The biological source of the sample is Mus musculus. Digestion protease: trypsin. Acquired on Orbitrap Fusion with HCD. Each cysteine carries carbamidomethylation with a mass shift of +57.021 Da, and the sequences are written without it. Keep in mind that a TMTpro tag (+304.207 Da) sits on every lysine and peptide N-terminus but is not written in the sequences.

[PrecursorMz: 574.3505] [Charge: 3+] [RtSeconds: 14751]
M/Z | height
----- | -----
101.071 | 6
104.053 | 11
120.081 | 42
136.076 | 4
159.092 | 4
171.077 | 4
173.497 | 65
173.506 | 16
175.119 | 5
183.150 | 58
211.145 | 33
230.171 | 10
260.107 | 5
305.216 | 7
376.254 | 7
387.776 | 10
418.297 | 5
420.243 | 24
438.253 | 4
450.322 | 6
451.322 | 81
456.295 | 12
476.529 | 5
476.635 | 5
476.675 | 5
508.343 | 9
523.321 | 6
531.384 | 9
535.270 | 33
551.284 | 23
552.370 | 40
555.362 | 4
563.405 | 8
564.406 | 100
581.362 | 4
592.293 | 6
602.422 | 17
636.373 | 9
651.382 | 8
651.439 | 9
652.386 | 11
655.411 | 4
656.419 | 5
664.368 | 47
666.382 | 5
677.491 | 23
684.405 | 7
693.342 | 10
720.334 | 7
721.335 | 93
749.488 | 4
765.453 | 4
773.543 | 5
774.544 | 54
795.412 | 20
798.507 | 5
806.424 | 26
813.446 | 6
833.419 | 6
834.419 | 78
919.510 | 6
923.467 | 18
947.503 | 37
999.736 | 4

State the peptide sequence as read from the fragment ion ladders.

At charge 3+, a precursor m/z of 574.3505 gives a neutral mass of 1720.030 Da.

Stepping through the y ions from the C-terminus, beginning from water plus a proton (19.018):
y1 451.322: +432.304 = K(+304.21)
y2 564.406: +113.084 = L/I
y3 677.491: +113.085 = L/I
y4 774.544: +97.053 = P
Remaining mass between the last y ion and MH+: 946.49 = unidentified residues

The b ions, taken from the N-terminus, build up from a proton (1.007):
b1 420.243: +419.236 = D with the terminal +304.21
b2 535.270: +115.027 = perhaps D
b3 592.293: +57.023 = G
b4 721.335: +129.042 = E
b5 834.419: +113.084 = L/I
b6 947.503: +113.084 = L/I

Reading, N- to C-terminus: D[115.027]GELLPLLK (unresolved stretches are given as masses). L = Leu or Ile.

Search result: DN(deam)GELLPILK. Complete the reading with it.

N(deam) weighs 115.027, for the gap of 115.027.
Whole peptide: calculated 1720.027 Da, measured 1720.030.

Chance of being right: 99%
Annotated peaks: 564.406 = y2, 721.335 = b4, 451.322 = y1, 834.419 = b5, 183.150 = int(LP-CO), 774.544 = y4, 947.503 = b6, 535.270 = b2, 211.145 = int(LP), 806.424 = a5, 420.243 = b1, 677.491 = y3, 693.342 = a4, 387.776 = y4^2, 305.216 = intact tag, 592.293 = b3, 919.510 = a6